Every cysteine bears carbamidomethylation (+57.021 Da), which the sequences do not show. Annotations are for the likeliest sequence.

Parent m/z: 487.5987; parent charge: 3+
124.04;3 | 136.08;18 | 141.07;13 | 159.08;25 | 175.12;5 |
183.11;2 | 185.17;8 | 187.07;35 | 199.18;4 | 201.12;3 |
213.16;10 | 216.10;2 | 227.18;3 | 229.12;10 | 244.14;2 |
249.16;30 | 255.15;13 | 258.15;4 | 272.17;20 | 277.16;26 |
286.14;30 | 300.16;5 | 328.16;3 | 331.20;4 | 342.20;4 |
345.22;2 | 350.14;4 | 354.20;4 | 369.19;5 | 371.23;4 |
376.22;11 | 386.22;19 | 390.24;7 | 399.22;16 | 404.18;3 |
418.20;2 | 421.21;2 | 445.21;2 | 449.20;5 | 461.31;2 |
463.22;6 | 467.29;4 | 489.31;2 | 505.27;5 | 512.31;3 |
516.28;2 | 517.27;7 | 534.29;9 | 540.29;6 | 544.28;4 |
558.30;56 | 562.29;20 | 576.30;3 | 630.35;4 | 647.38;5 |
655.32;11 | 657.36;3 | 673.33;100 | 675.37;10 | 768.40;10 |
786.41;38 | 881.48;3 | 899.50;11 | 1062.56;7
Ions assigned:
136.08	immonium Y
159.08	a2
175.12	y1
185.17	internal VL-CO
187.07	b2
199.18	internal IL-CO
201.12	internal EV-CO
213.16	internal VL
216.10	internal TN
227.18	internal IL
229.12	internal EV
244.14	y4++
249.16	internal LY-CO
255.15	y2-NH3
258.15	a3
272.17	y2
277.16	internal LY
286.14	b3
300.16	internal LDA
328.16	y6-H2O++
342.20	internal EVL
369.19	y3-NH3
371.23	a4
376.22	internal VLY
386.22	y3
390.24	internal LYI
399.22	b4
489.31	internal VLYI
505.27	internal EVLY
534.29	a5
540.29	y5-H2O
544.28	b5-H2O
558.30	y5
562.29	b5
647.38	a6
655.32	y6-H2O
657.36	b6-H2O
673.33	y6
675.37	b6
768.40	y7-H2O
786.41	y7
881.48	y8-H2O
899.50	y8
1062.56	y9
ID: GEVLYILDATNPR
Estimated probability: 99%
Chemical formula: C65H105N17O21
Matched intensity: 89%
Bonds covered: 11 of 12
Organism: Homo sapiens
Measured neutral mass: 1459.774 Da
Order not fixed by the main ion series: G1-E2

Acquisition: The sample originates from Homo sapiens. The digestion used trypsin. MS2 fragmentation method: HCD.